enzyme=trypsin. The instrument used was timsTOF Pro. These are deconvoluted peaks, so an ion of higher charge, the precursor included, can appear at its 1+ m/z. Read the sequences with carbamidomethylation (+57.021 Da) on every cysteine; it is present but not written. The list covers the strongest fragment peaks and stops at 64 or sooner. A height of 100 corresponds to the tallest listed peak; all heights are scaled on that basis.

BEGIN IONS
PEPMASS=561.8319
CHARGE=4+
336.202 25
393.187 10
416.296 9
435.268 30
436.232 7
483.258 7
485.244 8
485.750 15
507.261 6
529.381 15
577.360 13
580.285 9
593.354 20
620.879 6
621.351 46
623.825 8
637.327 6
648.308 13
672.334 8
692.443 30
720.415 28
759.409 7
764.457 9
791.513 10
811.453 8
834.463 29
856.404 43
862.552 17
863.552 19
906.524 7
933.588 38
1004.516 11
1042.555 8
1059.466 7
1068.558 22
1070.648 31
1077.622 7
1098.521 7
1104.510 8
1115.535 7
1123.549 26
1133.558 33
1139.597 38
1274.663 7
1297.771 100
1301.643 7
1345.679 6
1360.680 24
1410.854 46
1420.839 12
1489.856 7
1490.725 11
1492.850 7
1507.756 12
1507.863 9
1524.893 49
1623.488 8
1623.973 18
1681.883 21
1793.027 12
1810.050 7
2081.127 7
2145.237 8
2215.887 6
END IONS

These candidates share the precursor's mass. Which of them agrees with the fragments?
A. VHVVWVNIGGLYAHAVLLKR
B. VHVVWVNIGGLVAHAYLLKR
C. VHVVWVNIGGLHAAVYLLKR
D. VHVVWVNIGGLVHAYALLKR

Answer: C, VHVVWVNIGGLHAAVYLLKR. b and y ions matched to peaks: 15 for A, 16 for B, 19 for C and 15 for D.

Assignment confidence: secure
Peak labels: 336.20 -> b3; 416.30 -> y3; 435.27 -> b4; 529.38 -> y4; 593.35 -> a5; 620.88 -> y11++; 621.35 -> b5; 692.44 -> y5; 720.42 -> b6; 791.51 -> y6; 834.46 -> b7; 862.55 -> y7; 933.59 -> y8; 1070.65 -> y9; 1297.77 -> y12; 1410.85 -> y13; 1507.86 -> y14-NH3; 1524.89 -> y14; 1623.97 -> y15; 1793.03 -> y16-NH3; 1810.05 -> y16; 2145.24 -> y19